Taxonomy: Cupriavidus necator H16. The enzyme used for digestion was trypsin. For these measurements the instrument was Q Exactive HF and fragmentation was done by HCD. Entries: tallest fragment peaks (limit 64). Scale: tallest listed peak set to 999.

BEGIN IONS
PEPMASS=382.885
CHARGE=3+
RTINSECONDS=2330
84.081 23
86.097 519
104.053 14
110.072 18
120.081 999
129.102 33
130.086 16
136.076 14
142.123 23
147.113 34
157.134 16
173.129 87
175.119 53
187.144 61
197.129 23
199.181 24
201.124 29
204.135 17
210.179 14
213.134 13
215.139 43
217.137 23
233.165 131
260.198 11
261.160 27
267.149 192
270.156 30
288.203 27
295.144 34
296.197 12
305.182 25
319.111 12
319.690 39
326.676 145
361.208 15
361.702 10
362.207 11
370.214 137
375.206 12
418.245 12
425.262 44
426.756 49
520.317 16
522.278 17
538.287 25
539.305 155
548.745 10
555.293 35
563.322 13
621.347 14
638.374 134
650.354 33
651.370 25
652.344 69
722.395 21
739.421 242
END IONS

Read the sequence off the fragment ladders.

A neutral mass of 1145.633 Da follows from the precursor at m/z 382.885 with charge 3+.

From the C-terminus, the y series, with water plus one proton (19.018) as its origin:
y1 175.119: +156.101 = R
y2 288.203: +113.084 = L/I
y3 425.262: +137.059 = H
y4 539.305: +114.043 = N
y5 638.374: +99.069 = V
y6 739.421: +101.047 = T
Mass difference, last y ion to MH+: 407.22 = residues not identified by this step

Partial sequence: (407.22 Da)TVNHLR. L is written for L/I.

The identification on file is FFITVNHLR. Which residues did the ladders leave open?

Gap 407.22 -> FFI (407.221)
Whole peptide: calculated 1145.635 Da, measured 1145.633.

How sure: firm
What each peak is: 86.097 [imm L/I], 110.072 [imm H], 120.081 [imm F], 173.129 [int TV-CO], 175.119 [y1], 187.144 [int IT-CO], 197.129 [int IT-H2O], 201.124 [int TV], 213.134 [y3++], 215.139 [int IT], 233.165 [int FI-CO], 261.160 [int FI], 267.149 [a2], 270.156 [y4++], 288.203 [y2], 295.144 [b2], 319.690 [y5++], 361.208 [y6-H2O++], 361.702 [y6-NH3++], 362.207 [int FIT], 370.214 [y6++], 418.245 [y7-NH3++], 425.262 [y3], 426.756 [y7++], 522.278 [y4-NH3], 539.305 [y4], 621.347 [y5-NH3], 638.374 [y5], 739.421 [y6]